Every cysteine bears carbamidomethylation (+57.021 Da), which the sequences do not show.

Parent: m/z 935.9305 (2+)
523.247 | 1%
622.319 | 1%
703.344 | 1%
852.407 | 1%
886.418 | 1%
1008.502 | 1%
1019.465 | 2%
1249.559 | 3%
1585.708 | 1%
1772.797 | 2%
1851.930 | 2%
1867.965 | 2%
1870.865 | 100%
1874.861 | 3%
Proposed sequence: VPYYVTEGVCACPDIK
Estimated probability: 90%
Alternatives: none found
Elemental formula: C83H127N19O26S2; Theoretical neutral mass: 1869.8641 Da; Share of listed intensity explained: 91%; Bonds covered: 6 of 15; Source protein: SnoaL-like domain-containing protein (PDIGIT_LOCUS2074, A0A9W4XQK3); Protein's organism: Periconia digitata; Precursor neutral mass: 1869.846 Da
Annotation: b(4) at 523.25, b(5) at 622.32, y(6) at 703.34, b(7) at 852.41, y(15)++ at 886.42, b(9) at 1008.50, y(9) at 1019.47, y(11) at 1249.56, prec at 1870.87

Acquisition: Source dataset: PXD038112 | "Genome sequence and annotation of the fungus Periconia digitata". Origin (species): Periconia digitata. Experimental condition: strain: Y3 (CNCM I-4278); material: mycelium. Proteins were subjected to digestion with trypsin. Data were collected on timsTOF Pro.